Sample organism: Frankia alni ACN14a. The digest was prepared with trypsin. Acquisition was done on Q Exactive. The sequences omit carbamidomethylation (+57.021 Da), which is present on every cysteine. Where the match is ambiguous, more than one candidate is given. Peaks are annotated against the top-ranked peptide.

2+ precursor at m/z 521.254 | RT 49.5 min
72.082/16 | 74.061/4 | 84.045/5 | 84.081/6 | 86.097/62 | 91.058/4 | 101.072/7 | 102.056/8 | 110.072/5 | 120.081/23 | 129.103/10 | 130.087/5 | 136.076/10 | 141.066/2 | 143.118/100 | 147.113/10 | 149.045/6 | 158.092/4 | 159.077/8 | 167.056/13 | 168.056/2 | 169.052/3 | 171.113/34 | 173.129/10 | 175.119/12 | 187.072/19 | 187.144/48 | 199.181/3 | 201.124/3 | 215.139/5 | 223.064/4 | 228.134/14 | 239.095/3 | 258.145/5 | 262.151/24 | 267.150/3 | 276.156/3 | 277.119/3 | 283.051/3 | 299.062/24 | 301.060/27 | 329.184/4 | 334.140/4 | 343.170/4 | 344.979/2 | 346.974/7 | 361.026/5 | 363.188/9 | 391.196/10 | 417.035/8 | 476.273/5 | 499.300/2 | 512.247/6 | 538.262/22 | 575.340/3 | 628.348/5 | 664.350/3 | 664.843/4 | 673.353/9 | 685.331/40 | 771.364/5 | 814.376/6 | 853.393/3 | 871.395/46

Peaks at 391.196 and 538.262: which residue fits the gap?
Difference 147.066, in line with phenylalanine (F) (residue mass 147.068).

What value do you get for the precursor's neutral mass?
The expression (m/z − 1.00728) × 2 evaluates to 1040.493 Da.

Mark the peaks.
- 175.119: y1
- 262.151: y2
- 391.196: y3
- 538.262: y4
- 685.331: y5
- 343.170: y5^2
- 814.376: y6
- 871.395: y7
- 171.113: b2
- 228.134: b3
- 158.092: y1-17
- 143.118: a2
- 512.247: p-18^2
- 159.077: internal GE-28
- 187.072: internal GE
- 277.119: internal EF
- 334.140: internal GEF
- 84.045: imm. E-18
- 86.097: imm. L/I
- 102.056: imm. E
- 120.081: imm. F

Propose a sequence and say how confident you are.
GLGEFFESR (99%)

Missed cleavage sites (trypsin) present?
Zero.

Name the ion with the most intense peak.
m/z 143.118 is a2: the first 2 residues (GL), charge 1+, minus CO.